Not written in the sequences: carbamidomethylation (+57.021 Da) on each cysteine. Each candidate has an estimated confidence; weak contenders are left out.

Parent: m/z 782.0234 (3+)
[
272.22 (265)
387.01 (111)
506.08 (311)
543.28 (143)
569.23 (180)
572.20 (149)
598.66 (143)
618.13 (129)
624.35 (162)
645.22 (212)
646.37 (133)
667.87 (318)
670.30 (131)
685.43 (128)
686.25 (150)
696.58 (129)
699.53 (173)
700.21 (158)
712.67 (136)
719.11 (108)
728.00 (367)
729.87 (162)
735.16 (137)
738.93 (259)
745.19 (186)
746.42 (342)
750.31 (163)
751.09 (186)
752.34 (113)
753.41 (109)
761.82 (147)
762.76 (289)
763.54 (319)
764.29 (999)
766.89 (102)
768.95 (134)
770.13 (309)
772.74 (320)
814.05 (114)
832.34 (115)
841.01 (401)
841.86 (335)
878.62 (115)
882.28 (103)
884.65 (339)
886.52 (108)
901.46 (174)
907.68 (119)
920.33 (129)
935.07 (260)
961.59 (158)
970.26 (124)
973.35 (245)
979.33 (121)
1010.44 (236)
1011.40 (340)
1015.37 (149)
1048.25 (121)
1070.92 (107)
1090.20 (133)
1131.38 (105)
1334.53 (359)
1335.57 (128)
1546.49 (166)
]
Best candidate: SVEVQSDSAGSSAEPDPQSVDPR (prob. 90%)
Molecular formula: C94H150N28O42
Calculated monoisotopic mass: 2343.0462 Da
Bonds covered: 9 of 22
Protein's organism: Ceratopteris richardii
Specificity: one end was not made by the enzyme
Annotation: 272.22 (y2); 387.01 (y3); 506.08 (y9++); 543.28 (b5); 667.87 (b14++); 745.19 (b7); 832.34 (b8); 886.52 (b18++); 901.46 (y18++); 979.33 (b20++); 1010.44 (y9); 1015.37 (y20++); 1334.53 (b14); 1335.57 (b14 iso1); 1546.49 (b16)

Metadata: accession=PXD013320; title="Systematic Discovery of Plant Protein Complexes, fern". Sample species: Ceratopteris richardii. Conditions of this sample: run type: fraction series; material: frond extract; extract: native extract, size exclusion chromatography. The peptides result from digestion with trypsin. Acquired on Orbitrap Fusion. Fragment m/z values are accurate only to about 0.5.